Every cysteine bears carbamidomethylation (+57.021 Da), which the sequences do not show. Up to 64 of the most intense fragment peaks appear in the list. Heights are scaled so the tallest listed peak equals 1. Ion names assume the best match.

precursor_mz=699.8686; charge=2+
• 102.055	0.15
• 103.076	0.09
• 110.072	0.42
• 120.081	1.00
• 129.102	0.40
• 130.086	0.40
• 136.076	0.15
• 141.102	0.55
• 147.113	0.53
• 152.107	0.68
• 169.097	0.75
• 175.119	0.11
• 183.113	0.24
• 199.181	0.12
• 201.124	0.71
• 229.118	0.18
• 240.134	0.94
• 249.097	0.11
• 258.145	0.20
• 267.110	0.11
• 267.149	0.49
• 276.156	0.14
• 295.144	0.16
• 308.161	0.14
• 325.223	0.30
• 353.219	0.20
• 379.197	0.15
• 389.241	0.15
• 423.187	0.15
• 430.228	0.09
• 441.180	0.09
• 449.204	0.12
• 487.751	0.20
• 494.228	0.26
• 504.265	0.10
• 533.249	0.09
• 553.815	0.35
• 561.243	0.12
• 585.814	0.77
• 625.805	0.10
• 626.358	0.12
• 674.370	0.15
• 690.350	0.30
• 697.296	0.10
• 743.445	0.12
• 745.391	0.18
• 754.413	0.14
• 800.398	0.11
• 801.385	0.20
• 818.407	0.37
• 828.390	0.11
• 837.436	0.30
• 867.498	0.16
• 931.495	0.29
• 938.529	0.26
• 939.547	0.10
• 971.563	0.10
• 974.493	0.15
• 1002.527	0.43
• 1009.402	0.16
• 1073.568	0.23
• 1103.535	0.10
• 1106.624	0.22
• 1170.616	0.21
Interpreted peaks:
240.134	internal PAA
585.814	y10 2+
201.124	a2
147.113	y1
1002.527	y8
129.102	y1-H2O
130.086	y1-NH3
818.407	y6
553.815	y10-CH4SO 2+
690.350	y5
931.495	y7
938.529	y8-CH4SO
494.228	y4
1073.568	y9
1106.624	y10-CH4SO
1170.616	y10
801.385	y6-NH3
353.219	internal PAAI
258.145	y2-H2O
229.118	b2
867.498	y7-CH4SO
102.055	a1
379.197	b4-H2O
423.187	y3
308.161	b3-H2O
276.156	y2
754.413	y6-CH4SO
800.398	y6-H2O
430.228	y4-CH4SO
ID: EVPAAIQK(cr)AM(ox)EK
Reliability: 99%
Modified residues: crotonylation on K8 and oxidation on M10
Calculated monoisotopic mass: 1397.7225 Da
Cleavages seen: 10 of 11
Source protein: Small ribosomal subunit protein uS5 (rpsE, P0A7W3)
Position in protein: 55-66
Protein's organism: Escherichia coli

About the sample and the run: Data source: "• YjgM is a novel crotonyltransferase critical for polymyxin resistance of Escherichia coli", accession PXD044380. Taxon: Escherichia coli. Sample conditions: material: whole-cell protein; genotype: wild type; extract: crotonyl-lysine peptide enrichment. The protein sample was treated with trypsin for digestion. The spectra come from Q Exactive, and fragmentation was by HCD.